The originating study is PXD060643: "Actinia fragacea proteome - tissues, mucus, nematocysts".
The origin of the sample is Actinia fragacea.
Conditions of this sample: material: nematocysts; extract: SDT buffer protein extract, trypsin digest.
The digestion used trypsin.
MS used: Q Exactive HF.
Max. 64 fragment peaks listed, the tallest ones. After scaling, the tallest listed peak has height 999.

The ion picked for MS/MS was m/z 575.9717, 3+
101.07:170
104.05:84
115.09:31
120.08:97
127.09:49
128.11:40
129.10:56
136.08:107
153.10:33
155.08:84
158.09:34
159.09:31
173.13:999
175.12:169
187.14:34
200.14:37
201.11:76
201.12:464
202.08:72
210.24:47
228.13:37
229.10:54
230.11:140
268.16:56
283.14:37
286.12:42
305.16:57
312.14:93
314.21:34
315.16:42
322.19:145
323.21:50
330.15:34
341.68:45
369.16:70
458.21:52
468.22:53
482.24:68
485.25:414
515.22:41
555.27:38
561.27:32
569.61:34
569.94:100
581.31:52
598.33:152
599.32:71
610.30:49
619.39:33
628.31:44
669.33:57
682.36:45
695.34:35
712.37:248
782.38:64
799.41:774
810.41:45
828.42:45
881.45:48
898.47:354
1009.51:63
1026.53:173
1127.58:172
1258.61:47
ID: TVLGPMTQVSNIYFR (confidence 99%)
Mods: none
Molecular formula: C78H124N20O22S
Intensity explained: 87%
Bonds covered: 12 of 14
Protein match: Basic proline-rich protein-like (LOC116304569, A0A6P8IVP7)
Stretches of unproven order: T1-V2, G4-P5
Annotated peaks:
- 175.12: y1
- 322.19: y2
- 485.25: y3
- 598.33: y4
- 712.37: y5
- 799.41: y6
- 898.47: y7
- 1026.53: y8
- 1127.58: y9
- 1258.61: y10
- 201.12: b2
- 314.21: b3
- 599.32: b6
- 828.42: b8
- 158.09: y1-17
- 305.16: y2-17
- 468.22: y3-17
- 695.34: y5-17
- 782.38: y6-17
- 881.45: y7-17
- 1009.51: y8-17
- 669.33: y11-18^2
- 581.31: b6-18
- 682.36: b7-18
- 810.41: b8-18
- 173.13: a2
- 127.09: internal GP-28
- 155.08: internal GP
- 200.14: internal QV-28
- 201.11: internal PM-28
- 202.08: internal SN
- 228.13: internal QV
- 229.10: internal PM
- 230.11: internal TQ
- 268.16: internal LGP
- 286.12: internal GPM
- 312.14: internal PMT-18
- 315.16: internal QVS
- 330.15: internal PMT
- 458.21: internal PMTQ
- 101.07: Q immonium
- 104.05: M immonium
- 120.08: F immonium
- 136.08: Y immonium